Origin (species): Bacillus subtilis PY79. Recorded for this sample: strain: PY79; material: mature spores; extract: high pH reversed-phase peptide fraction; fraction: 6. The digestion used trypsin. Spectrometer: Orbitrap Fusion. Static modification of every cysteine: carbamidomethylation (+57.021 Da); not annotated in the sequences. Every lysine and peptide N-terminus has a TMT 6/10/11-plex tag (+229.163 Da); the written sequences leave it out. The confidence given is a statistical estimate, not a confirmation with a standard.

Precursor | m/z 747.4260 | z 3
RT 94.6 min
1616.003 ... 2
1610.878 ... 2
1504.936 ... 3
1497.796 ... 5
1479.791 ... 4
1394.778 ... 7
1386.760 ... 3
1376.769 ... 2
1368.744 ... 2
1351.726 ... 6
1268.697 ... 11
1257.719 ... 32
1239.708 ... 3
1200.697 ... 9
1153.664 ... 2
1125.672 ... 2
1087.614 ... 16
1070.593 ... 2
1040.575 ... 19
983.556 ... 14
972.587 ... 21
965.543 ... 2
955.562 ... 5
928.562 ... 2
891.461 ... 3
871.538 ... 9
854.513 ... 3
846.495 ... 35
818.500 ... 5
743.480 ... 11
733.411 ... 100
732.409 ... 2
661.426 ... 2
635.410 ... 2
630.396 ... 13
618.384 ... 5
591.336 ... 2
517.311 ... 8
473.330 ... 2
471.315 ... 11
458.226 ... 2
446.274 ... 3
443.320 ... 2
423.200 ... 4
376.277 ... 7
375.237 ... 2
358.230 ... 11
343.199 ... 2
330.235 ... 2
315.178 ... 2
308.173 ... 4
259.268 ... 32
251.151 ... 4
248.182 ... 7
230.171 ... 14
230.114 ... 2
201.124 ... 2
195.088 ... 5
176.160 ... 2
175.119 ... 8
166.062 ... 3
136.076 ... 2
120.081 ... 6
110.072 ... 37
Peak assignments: y1 +R (175.12), y3 +SI (375.24), y4 +A (446.27), y5 +A (517.31), y6 +I (630.40), y7 +I (743.48), y8 +Q (871.54), y9 +T (972.59), y10 +D (1087.61), y11 +L (1200.70), y12 +G (1257.72), y13 +H (1394.78), b1 +Q (358.23), b2 +I (471.32), b3 +F (618.38), b4 +D (733.41), b5 +I (846.50), b6 +H (983.56), b7 +G (1040.58), b8 +L (1153.66), b9 +D (1268.70), b11 +TQ (1497.80), b12 +I (1610.88), y8-NH3 (854.51), y9-NH3 (955.56), y10-NH3 (1070.59), y12-H2O (1239.71), y13-H2O (1376.77), b6-H2O (965.54), b10-H2O (1351.73), b11-H2O (1479.79), a1 (330.24), a2 (443.32), a5 (818.50), a8 (1125.67), internal HG (195.09), internal SI (201.12), internal TQ (230.11), internal IH (251.15), internal IHG (308.17), internal TQI (343.20), internal DIHG (423.20), internal LDTQ (458.23), imm. H (110.07), imm. F (120.08), cleaved tag (230.17)
Top hit: QIFDIHGLDTQIIAASIR (confidence 99%)
Mods: only the fixed ones; Molecular formula: C98[13C]4H167N26[15N]O29; Monoisotopic mass: 2239.2528 Da; Mass error: +1.5 ppm; Intensity explained: 86%; Backbone bonds with an ion: 16 of 17; From protein: Transaldolase (tal, P19669); Precursor neutral mass: 2239.256 Da